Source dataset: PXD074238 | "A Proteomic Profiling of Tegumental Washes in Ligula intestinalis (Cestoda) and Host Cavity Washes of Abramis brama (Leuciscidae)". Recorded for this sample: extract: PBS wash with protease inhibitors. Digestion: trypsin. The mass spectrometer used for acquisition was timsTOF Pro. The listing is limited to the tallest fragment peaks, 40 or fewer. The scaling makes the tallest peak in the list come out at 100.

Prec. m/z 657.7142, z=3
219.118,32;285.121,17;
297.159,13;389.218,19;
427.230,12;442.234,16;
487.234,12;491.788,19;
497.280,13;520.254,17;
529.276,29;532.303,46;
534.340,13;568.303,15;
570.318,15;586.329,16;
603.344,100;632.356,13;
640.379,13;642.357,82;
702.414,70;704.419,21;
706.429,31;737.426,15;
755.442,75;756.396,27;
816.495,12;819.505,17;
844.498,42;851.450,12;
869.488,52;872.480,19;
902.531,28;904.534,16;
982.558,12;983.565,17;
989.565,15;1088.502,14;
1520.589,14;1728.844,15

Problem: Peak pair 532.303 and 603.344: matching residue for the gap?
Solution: That is a gap of 71.041, so it matches alanine (A) (residue mass 71.037).

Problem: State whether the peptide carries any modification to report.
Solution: None to report.

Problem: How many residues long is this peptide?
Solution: 19 amino acid residues.

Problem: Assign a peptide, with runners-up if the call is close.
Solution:
- KTQGNIINLSSLVASIGQK (secure, 99%)

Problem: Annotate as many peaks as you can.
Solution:
y6: 603.344
b6: 642.357
b7: 755.442
y7: 702.414
b8: 869.488
y5: 532.303
b5: 529.276
y9: 902.531
b9(2+): 491.788
y6-17: 586.329
y10: 989.565
b7-18: 737.426
b9: 982.558

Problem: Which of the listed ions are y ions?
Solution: y5, y6, y7, y9 and y10.

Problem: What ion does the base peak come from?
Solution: The ion at m/z 603.344 is y6, corresponding to the last 6 residues (ASIGQK), charge 1+.

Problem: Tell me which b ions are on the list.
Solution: b5, b6, b7, b8 and b9.